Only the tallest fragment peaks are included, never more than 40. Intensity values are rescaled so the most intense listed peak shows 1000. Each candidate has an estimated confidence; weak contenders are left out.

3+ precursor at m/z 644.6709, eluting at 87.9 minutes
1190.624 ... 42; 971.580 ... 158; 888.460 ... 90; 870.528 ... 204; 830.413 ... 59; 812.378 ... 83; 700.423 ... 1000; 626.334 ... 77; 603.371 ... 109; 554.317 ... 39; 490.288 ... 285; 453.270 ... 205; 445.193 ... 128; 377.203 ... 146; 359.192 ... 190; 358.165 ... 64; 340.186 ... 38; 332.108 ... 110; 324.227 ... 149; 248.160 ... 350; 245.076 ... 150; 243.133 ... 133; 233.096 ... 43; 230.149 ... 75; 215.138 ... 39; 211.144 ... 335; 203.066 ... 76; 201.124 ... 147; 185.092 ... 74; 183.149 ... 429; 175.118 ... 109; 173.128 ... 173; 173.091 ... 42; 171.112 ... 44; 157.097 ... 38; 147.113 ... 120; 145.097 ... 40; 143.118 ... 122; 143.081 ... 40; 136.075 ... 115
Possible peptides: {"LSDELGAGSMTGLPIIETK": "very strong"}
Modifications: none
Molecular formula: C83H142N20O30S
Calculated monoisotopic mass: 1930.9921 Da
Mass error: -0.7 ppm
Bonds covered: 10 of 18
Ions assigned:
- y1, 147.113
- y2, 248.160
- y3, 377.203
- y4, 490.288
- y5, 603.371
- y6, 700.423
- y8, 870.528
- y9, 971.580
- b2, 201.124
- b4, 445.193
- y2-H2O, 230.149
- y3-H2O, 359.192
- b9-H2O, 812.378
- a2, 173.128
- int(LG-CO), 143.118
- int(LG), 171.112
- int(LP-CO), 183.149
- int(SD), 203.066
- int(LP), 211.144
- int(EL-CO), 215.138
- int(MT), 233.096
- int(EL), 243.133
- int(DE), 245.076
- int(LPI), 324.227
- int(SDE), 332.108
- int(PIIE), 453.270
- int(PIIET), 554.317

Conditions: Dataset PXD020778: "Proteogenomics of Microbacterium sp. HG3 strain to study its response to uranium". The sample was obtained from Microbacterium sp. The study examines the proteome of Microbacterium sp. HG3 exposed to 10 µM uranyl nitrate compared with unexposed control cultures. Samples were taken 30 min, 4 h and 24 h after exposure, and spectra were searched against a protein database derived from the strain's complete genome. Sample details: strain: HG3. Digestion enzyme: trypsin. For these measurements the instrument was Q Exactive HF.